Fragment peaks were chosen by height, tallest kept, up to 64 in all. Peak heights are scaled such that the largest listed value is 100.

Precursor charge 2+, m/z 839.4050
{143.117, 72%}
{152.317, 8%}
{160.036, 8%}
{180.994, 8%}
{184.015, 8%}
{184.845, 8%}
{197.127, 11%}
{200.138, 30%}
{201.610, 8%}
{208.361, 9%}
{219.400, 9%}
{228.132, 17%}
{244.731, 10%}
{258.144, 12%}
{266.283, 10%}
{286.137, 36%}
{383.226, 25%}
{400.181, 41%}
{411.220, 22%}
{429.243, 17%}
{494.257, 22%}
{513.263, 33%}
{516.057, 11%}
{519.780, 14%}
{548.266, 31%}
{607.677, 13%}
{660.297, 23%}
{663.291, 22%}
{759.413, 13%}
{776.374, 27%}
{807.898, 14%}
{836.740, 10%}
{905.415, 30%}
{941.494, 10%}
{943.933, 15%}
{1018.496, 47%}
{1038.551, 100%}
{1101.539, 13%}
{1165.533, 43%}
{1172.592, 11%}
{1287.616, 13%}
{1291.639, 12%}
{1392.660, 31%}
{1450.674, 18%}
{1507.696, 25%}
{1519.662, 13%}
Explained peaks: a_1 at 143.117, y_9 at 1018.496, y_10 at 1165.533, b_3 at 400.181, b_2 at 286.137, b_4 at 513.263, y_5 at 548.266, y_12 at 1392.660, internal NL-CO at 200.138, y_8 at 905.415, y_7 at 776.374, y_13 at 1507.696, b_5 at 660.297, y_6 at 663.291, internal NL at 228.132, y_10-CH4SO at 1101.539, a_2 at 258.144
Proposed peptides:
* [+57.0215]-LDNLM[+15.9949]LELDGTENK, probable, 85%
Elemental formula: C69H116N18O28S
Calculated mass: 1676.7927 Da
Intensity explained: 54%
Backbone bonds with an ion: 9 of 13
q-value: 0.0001
Organism: Homo sapiens
Observed mass: 1676.795 Da

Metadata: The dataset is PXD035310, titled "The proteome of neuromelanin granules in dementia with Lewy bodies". The sample derives from Homo sapiens. Laser microdissected neuromelanin granules or surrounding substantia nigra tissue; formic acid, sonication, DTT/iodoacetamide, trypsin digestion; nano LC C18 105 min gradient on Orbitrap Fusion Lumos, DDA with HCD or PRM; label-free quantification. The protein sample was treated with trypsin for digestion. The instrument was Orbitrap Fusion Lumos, and the fragmentation method was HCD.